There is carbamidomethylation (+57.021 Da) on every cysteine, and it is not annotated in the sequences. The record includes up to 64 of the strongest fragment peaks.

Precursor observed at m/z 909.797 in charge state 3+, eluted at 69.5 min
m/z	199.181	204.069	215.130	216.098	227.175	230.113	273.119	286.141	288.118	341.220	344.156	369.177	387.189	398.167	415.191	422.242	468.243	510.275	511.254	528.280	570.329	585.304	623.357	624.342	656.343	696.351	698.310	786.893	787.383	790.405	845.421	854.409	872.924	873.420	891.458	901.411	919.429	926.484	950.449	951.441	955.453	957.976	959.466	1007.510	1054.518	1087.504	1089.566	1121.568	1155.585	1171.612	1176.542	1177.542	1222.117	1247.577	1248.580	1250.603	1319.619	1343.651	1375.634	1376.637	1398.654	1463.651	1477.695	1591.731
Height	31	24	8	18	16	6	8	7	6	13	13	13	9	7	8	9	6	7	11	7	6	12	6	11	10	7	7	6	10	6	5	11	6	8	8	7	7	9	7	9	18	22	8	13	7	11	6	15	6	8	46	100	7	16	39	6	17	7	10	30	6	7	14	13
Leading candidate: VGETVDLVGLGDTKSTTVTGVEM[+15.9949]FQK
How sure: 99%
Not ruled out: nothing close
Formula: C117H195N29O43S | Intensity explained: 25% | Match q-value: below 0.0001 | Protein match: Elongation factor Tu, chloroplastic (tufA, D1J725) | Taxon: Ectocarpus siliculosus | Neutral mass: 2726.369 Da
Peaks accounted for: 286.141 = b3, 288.118 = internal GET, 369.177 = b4-H2O, 387.189 = b4, 422.242 = y3, 468.243 = b5-H2O, 696.351 = b7-H2O, 698.310 = y5, 786.893 = y14++, 790.405 = y7-CH4SO, 854.409 = y7, 872.924 = y16++, 873.420 = y16++ 13C, 891.458 = y8-CH4SO, 955.453 = y8, 957.976 = y18++, 1007.510 = y19++, 1054.518 = y9, 1089.566 = y21-CH4SO++, 1121.568 = y21++, 1155.585 = b12, 1343.651 = y12
Likely also present: LINTGAAPEYMAYQFK, 2+, precursor 908.95. Ions: 227.175 = b2, 341.220 = b3, 585.304 = y4, 656.343 = y5, 787.383 = y6, 950.449 = y7, 1176.542 = y9, 1247.577 = y10, 1375.634 = y12

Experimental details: The specimen is from Ectocarpus siliculosus. Sample conditions: strain: Ec32; material: histones from isolated nuclei; extract: acid-extracted histones, SDS-PAGE gel band, protease digest. Proteins were cut into peptides with trypsin. MS instrument: Q Exactive HF-X | fragmentation: HCD.